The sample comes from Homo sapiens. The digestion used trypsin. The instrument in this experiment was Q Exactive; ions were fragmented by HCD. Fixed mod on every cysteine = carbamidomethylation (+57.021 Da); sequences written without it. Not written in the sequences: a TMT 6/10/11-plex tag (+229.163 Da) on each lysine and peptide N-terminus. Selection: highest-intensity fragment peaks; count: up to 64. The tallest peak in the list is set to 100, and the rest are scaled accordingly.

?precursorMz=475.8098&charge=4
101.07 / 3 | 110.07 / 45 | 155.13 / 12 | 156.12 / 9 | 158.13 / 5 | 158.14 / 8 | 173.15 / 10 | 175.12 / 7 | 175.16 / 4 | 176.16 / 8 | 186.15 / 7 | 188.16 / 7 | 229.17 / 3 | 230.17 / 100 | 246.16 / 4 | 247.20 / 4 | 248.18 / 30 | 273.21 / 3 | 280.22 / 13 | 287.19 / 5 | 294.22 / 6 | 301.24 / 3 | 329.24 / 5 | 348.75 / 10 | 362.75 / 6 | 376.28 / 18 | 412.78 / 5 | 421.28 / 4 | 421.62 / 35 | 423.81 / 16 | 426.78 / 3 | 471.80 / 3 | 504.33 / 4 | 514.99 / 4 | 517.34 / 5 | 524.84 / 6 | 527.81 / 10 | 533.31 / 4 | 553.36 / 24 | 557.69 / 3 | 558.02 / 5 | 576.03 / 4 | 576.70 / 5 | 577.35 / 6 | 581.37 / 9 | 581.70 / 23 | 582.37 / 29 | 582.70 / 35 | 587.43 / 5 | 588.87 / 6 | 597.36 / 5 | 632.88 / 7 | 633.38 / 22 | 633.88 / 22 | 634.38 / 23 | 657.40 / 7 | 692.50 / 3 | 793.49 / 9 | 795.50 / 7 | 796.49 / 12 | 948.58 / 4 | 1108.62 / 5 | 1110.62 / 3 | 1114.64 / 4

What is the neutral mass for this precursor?
M = (m/z − 1.00728) × 4 = 1899.210 Da.

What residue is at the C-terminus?
K (lysine).

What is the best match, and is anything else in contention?
KHQSDLKK [confident, 98%]

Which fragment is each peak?
- 376.28: y1
- 423.81: y3++
- 524.84: y5++
- 588.87: y6++
- 657.40: y7++
- 587.43: b1
- 294.22: b1++
- 362.75: b2++
- 426.78: b3++
- 527.81: b5++
- 101.07: imm. Q
- 110.07: imm. H
- 230.17: intact tag

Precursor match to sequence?
theoretical_mz=475.8092; error=+1.3 ppm.